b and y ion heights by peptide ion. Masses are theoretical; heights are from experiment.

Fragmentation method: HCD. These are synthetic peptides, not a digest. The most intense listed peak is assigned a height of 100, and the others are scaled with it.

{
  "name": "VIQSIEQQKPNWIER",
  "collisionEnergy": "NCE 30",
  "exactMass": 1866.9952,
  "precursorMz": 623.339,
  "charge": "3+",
  "msms": [[175.119, 18, "y1"], [213.160, 36, "b2"], [304.162, 8, "y2"], [341.218, 10, "b3"], [407.714, 6, "y6^2+"], [417.246, 7, "y3"], [428.250, 4, "b4"], [471.761, 7, "y7^2+"], [535.791, 5, "y8^2+"], [599.820, 9, "y9^2+"], [603.325, 7, "y4"], [664.341, 42, "y10^2+"], [717.368, 5, "y5"], [720.883, 27, "y11^2+"], [764.399, 100, "y12^2+"], [814.421, 95, "y6"], [828.429, 88, "y13^2+"], [884.971, 10, "y14^2+"], [942.516, 21, "y7"], [1070.574, 11, "y8"], [1198.633, 7, "y9"], [1327.675, 5, "y10"]]
}

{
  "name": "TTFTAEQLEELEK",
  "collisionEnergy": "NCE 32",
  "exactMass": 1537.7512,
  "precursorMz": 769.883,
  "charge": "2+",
  "msms": [[147.113, 18, "y1"], [203.103, 54, "b2"], [276.155, 22, "y2"], [350.171, 11, "b3"], [389.239, 30, "y3"], [451.219, 9, "b4"], [518.282, 45, "y4"], [522.256, 5, "b5"], [595.301, 3, "y10^2+"], [647.325, 48, "y5"], [651.298, 3, "b6"], [668.835, 3, "y11^2+"], [760.409, 51, "y6"], [888.467, 39, "y7"], [1017.510, 75, "y8"], [1021.484, 1, "b9"], [1088.547, 100, "y9"], [1189.595, 82, "y10"], [1336.663, 45, "y11"], [1437.711, 1, "y12"]]
}

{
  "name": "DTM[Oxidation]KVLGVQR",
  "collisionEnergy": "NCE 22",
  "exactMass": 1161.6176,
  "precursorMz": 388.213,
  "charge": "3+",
  "msms": [[175.119, 5, "y1"], [201.627, 4, "y3^2+"], [217.082, 8, "b2"], [230.137, 3, "y4^2+"], [286.679, 8, "y5^2+"], [296.144, 2, "b5^2+"], [303.178, 25, "y2"], [352.686, 4, "b6^2+"], [364.117, 3, "b3"], [381.197, 1, "b7^2+"], [402.246, 12, "y3"], [459.267, 100, "y4"], [473.779, 42, "y8^2+"], [492.212, 10, "b4"], [524.303, 4, "y9^2+"], [572.352, 30, "y5"], [591.281, 41, "b5"], [671.420, 5, "y6"], [704.365, 2, "b6"], [761.386, 6, "b7"]]
}

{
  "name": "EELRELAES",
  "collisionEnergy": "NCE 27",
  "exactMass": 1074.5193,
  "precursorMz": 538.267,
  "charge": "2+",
  "msms": [[106.050, 40, "y1"], [235.092, 16, "y2"], [259.092, 12, "b2"], [306.130, 6, "y3"], [385.706, 5, "b6^2+"], [421.224, 8, "b7^2+"], [485.746, 9, "b8^2+"], [528.278, 3, "b4"], [657.320, 7, "b5"], [704.357, 9, "y6"], [770.404, 38, "b6"], [817.441, 19, "y7"], [841.441, 100, "b7"], [946.484, 2, "y8"], [970.484, 55, "b8"]]
}

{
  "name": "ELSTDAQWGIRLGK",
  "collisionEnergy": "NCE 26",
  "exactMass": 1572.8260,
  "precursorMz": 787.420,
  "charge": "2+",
  "msms": [[147.113, 7, "y1"], [204.134, 16, "y2"], [243.134, 22, "b2"], [317.218, 10, "y3"], [330.166, 4, "b3"], [473.319, 34, "y4"], [514.804, 16, "y9^2+"], [546.241, 13, "b5"], [586.404, 5, "y5"], [617.278, 6, "b6"], [622.841, 21, "y11^2+"], [643.425, 60, "y6"], [666.357, 100, "y12^2+"], [722.899, 25, "y13^2+"], [745.336, 7, "b7"], [829.504, 65, "y7"], [931.416, 12, "b8"], [957.563, 41, "y8"], [1028.600, 37, "y9"], [1143.627, 25, "y10"], [1244.675, 14, "y11"], [1257.622, 6, "b11"], [1331.707, 28, "y12"], [1370.706, 6, "b12"]]
}

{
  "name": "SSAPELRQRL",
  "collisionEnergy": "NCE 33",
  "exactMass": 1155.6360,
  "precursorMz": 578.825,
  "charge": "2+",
  "msms": [[132.102, 2, "y1"], [175.071, 45, "b2"], [246.108, 10, "b3"], [288.203, 10, "y2"], [343.161, 5, "b4"], [343.227, 100, "y5^2+"], [416.262, 26, "y3"], [456.275, 57, "y7^2+"], [472.204, 7, "b5"], [491.793, 31, "y8^2+"], [513.278, 76, "b9^2+"], [535.309, 10, "y9^2+"], [572.363, 10, "y4"], [741.389, 17, "b7"], [911.542, 24, "y7"]]
}

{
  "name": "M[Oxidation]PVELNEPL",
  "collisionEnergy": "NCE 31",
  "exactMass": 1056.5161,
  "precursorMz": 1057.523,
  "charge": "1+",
  "msms": [[229.155, 71, "y2"], [245.095, 57, "b2"], [344.164, 88, "b3"], [473.206, 100, "b4"], [586.291, 58, "b5"], [700.333, 34, "b6"], [829.376, 75, "b7"]]
}

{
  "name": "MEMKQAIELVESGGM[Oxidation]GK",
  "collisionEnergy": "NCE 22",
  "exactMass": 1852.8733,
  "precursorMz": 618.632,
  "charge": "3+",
  "msms": [[204.134, 3, "y2"], [261.090, 5, "b2"], [390.681, 14, "y8^2+"], [408.191, 9, "y4"], [447.223, 4, "y9^2+"], [465.213, 29, "y5"], [481.228, 35, "b8^2+"], [537.770, 81, "b9^2+"], [552.245, 56, "y6"], [587.304, 48, "b10^2+"], [651.825, 25, "b11^2+"], [681.287, 100, "y7"], [695.341, 12, "b12^2+"], [719.321, 3, "b6"], [780.356, 32, "y8"], [797.402, 9, "y15^2+"], [832.406, 14, "b7"], [861.924, 9, "y16^2+"], [893.440, 12, "y9"], [961.448, 37, "b8"], [1022.482, 9, "y10"], [1074.532, 35, "b9"], [1173.601, 3, "b10"]]
}

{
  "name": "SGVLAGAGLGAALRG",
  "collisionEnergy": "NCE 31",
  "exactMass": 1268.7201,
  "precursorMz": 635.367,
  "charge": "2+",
  "msms": [[145.061, 2, "b2"], [232.140, 4, "y2"], [244.129, 53, "b3"], [345.224, 3, "y3"], [357.213, 16, "b4"], [416.262, 6, "y4"], [428.250, 13, "b5"], [485.272, 4, "b6"], [487.299, 6, "y5"], [513.806, 4, "y12^2+"], [544.320, 31, "y6"], [556.309, 5, "b7"], [613.330, 4, "b8"], [657.404, 10, "y7"], [714.426, 47, "y8"], [726.414, 2, "b9"], [785.463, 18, "y9"], [842.484, 100, "y10"], [913.521, 63, "y11"], [1026.605, 17, "y12"]]
}

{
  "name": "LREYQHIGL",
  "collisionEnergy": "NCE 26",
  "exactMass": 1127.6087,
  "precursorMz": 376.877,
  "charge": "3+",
  "msms": [[132.102, 53, "y1"], [189.123, 20, "y2"], [270.192, 8, "b2"], [302.207, 5, "y3"], [399.235, 22, "b3"], [414.212, 100, "b6^2+"], [439.266, 10, "y4"], [470.754, 17, "b7^2+"], [499.264, 78, "b8^2+"], [562.298, 10, "b4"], [567.325, 6, "y5"], [690.357, 71, "b5"], [827.416, 39, "b6"]]
}